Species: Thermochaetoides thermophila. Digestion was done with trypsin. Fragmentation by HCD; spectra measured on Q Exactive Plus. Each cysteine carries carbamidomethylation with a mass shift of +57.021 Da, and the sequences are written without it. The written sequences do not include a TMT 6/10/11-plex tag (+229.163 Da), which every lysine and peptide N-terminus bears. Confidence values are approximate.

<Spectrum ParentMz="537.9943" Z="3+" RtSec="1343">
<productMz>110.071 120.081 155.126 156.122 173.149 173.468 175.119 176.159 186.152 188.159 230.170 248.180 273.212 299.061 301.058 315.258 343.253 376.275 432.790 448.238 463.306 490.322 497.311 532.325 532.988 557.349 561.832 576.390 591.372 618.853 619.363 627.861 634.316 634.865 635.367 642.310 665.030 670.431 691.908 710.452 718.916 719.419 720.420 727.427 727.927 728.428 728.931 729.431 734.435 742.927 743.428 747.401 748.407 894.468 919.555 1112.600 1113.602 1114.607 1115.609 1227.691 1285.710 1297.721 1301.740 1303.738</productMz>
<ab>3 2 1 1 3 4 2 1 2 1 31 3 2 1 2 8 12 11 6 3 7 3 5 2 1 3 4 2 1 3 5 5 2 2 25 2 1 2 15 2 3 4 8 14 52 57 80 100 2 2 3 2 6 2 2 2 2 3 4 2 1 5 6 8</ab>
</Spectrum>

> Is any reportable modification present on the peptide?
No.

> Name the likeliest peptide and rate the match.
IFEEMKK
Confidence in the match: confident

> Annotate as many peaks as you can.
120.08 (immonium F), 230.17 (intact tag), 315.26 (a1), 343.25 (b1), 376.28 (y1), 432.79 (y3²⁺), 490.32 (b2), 497.31 (y4²⁺), 532.33 (p-NH3³⁺), 561.83 (y5²⁺), 591.37 (a3), 618.85 (b6²⁺), 619.36 (b3), 635.37 (y6²⁺), 748.41 (b4)

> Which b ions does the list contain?
b1, b2, b3, b4 and b6.

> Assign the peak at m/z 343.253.
m/z 343.253 represents b1, namely the first residue (I), charge 1+.

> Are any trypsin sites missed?
n = 1; after K6.

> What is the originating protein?
glutamate--tRNA ligase (CTHT_0024950, G0S5P0, Chaetomium thermophilum), residues 246 to 252.